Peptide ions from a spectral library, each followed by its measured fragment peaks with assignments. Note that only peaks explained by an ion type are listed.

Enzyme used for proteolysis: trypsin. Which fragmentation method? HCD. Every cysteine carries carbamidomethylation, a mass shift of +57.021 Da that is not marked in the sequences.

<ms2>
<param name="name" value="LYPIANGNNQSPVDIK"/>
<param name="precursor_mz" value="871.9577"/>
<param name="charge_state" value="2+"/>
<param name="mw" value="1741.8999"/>
<ions>
<Peak mz="183.1498" intensity="100" label="int PI-CO"/>
<Peak mz="211.1445" intensity="54" label="int PI"/>
<Peak mz="249.1600" intensity="55" label="a2"/>
<Peak mz="260.1965" intensity="41" label="y2"/>
<Peak mz="277.1548" intensity="30" label="b2"/>
<Peak mz="282.1818" intensity="34" label="int PIA"/>
<Peak mz="312.1565" intensity="17" label="int PVD"/>
<Peak mz="374.2089" intensity="12" label="b3"/>
<Peak mz="375.2242" intensity="17" label="y3"/>
<Peak mz="396.2247" intensity="10" label="int PIAN"/>
<Peak mz="399.1911" intensity="10" label="int SPVD"/>
<Peak mz="474.2852" intensity="6" label="y4"/>
<Peak mz="571.3464" intensity="53" label="y5"/>
<Peak mz="640.3604" intensity="7" label="y6-H2O"/>
<Peak mz="658.3788" intensity="34" label="y6"/>
<Peak mz="724.8795" intensity="6" label="y14-H2O²⁺"/>
<Peak mz="725.3737" intensity="17" label="y14-NH3²⁺"/>
<Peak mz="733.8866" intensity="48" label="y14²⁺"/>
<Peak mz="734.3895" intensity="56" label="y14²⁺ 13C"/>
<Peak mz="786.4389" intensity="8" label="y7"/>
<Peak mz="900.4742" intensity="15" label="y8"/>
<Peak mz="1071.5448" intensity="29" label="y10"/>
<Peak mz="1168.5616" intensity="8" label="y11-NH3"/>
<Peak mz="1185.5892" intensity="45" label="y11"/>
<Peak mz="1239.5917" intensity="13" label="y12-NH3"/>
<Peak mz="1256.6243" intensity="74" label="y12"/>
<Peak mz="1466.7649" intensity="20" label="y14"/>
</ions>
</ms2>
Assignment confidence: high

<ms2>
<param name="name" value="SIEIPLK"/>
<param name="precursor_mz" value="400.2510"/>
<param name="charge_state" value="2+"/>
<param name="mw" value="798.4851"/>
<ions>
<Peak mz="84.0809" intensity="8" label="imm. K-NH3"/>
<Peak mz="86.0966" intensity="70" label="imm. L/I"/>
<Peak mz="102.0551" intensity="2" label="imm. E"/>
<Peak mz="129.1024" intensity="11" label="y1-H2O"/>
<Peak mz="130.0866" intensity="8" label="y1-NH3"/>
<Peak mz="147.1131" intensity="19" label="y1"/>
<Peak mz="173.1289" intensity="100" label="a2"/>
<Peak mz="183.1138" intensity="1" label="b2-H2O"/>
<Peak mz="183.1496" intensity="8" label="int IP-CO"/>
<Peak mz="201.1237" intensity="12" label="b2"/>
<Peak mz="211.1449" intensity="10" label="int IP"/>
<Peak mz="215.1396" intensity="3" label="int IE-CO"/>
<Peak mz="243.1351" intensity="4" label="int IE"/>
<Peak mz="260.1973" intensity="6" label="y2"/>
<Peak mz="322.1779" intensity="1" label="int EIP-H2O"/>
<Peak mz="330.1652" intensity="2" label="b3"/>
<Peak mz="339.2397" intensity="3" label="y3-H2O"/>
<Peak mz="340.1869" intensity="2" label="int EIP"/>
<Peak mz="357.2504" intensity="51" label="y3"/>
<Peak mz="470.3344" intensity="7" label="y4"/>
<Peak mz="581.3647" intensity="6" label="y5-H2O"/>
<Peak mz="599.3776" intensity="17" label="y5"/>
<Peak mz="712.4604" intensity="1" label="y6"/>
</ions>
</ms2>
Assignment confidence: high

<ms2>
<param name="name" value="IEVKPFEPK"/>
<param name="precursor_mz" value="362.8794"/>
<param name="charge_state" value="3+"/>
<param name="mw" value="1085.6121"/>
<ions>
<Peak mz="120.0815" intensity="10" label="imm. F"/>
<Peak mz="129.1025" intensity="100" label="y1-H2O"/>
<Peak mz="130.0868" intensity="7" label="y1-NH3"/>
<Peak mz="147.1129" intensity="11" label="y1"/>
<Peak mz="201.1238" intensity="13" label="int EV-CO"/>
<Peak mz="215.1397" intensity="10" label="a2"/>
<Peak mz="217.1343" intensity="4" label="int PF-CO"/>
<Peak mz="226.1560" intensity="8" label="y2-H2O"/>
<Peak mz="228.1720" intensity="4" label="int VK"/>
<Peak mz="229.1196" intensity="2" label="int EV"/>
<Peak mz="243.1354" intensity="4" label="b2"/>
<Peak mz="244.1660" intensity="46" label="y2"/>
<Peak mz="245.1292" intensity="4" label="int PF"/>
<Peak mz="355.1989" intensity="8" label="y3-H2O"/>
<Peak mz="373.2153" intensity="8" label="y3"/>
<Peak mz="374.1717" intensity="16" label="int PFE"/>
<Peak mz="422.7505" intensity="2" label="y7²⁺"/>
<Peak mz="478.2687" intensity="10" label="y8-H2O²⁺"/>
<Peak mz="487.2701" intensity="3" label="y8²⁺"/>
<Peak mz="502.2663" intensity="6" label="y4-H2O"/>
<Peak mz="520.2741" intensity="3" label="y4"/>
<Peak mz="617.3316" intensity="46" label="y5"/>
<Peak mz="745.4291" intensity="7" label="y6"/>
</ions>
</ms2>
Assignment confidence: high

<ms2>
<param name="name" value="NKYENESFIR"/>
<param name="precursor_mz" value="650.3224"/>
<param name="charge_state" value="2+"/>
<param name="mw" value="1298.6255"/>
<ions>
<Peak mz="136.0758" intensity="37" label="imm. Y"/>
<Peak mz="175.1199" intensity="12" label="y1"/>
<Peak mz="216.0981" intensity="11" label="int EN-CO"/>
<Peak mz="226.1204" intensity="24" label="b2-NH3"/>
<Peak mz="243.1458" intensity="20" label="b2"/>
<Peak mz="244.0951" intensity="7" label="int EN"/>
<Peak mz="331.1280" intensity="5" label="int NES"/>
<Peak mz="388.1985" intensity="6" label="b3-H2O"/>
<Peak mz="406.2076" intensity="11" label="b3"/>
<Peak mz="522.3020" intensity="14" label="y4"/>
<Peak mz="535.2463" intensity="6" label="b4"/>
<Peak mz="593.2976" intensity="11" label="y9²⁺"/>
<Peak mz="641.8151" intensity="21" label="prec-NH3²⁺"/>
<Peak mz="765.3954" intensity="16" label="y6"/>
<Peak mz="894.4346" intensity="56" label="y7"/>
<Peak mz="1057.5004" intensity="100" label="y8"/>
</ions>
</ms2>
Assignment confidence: high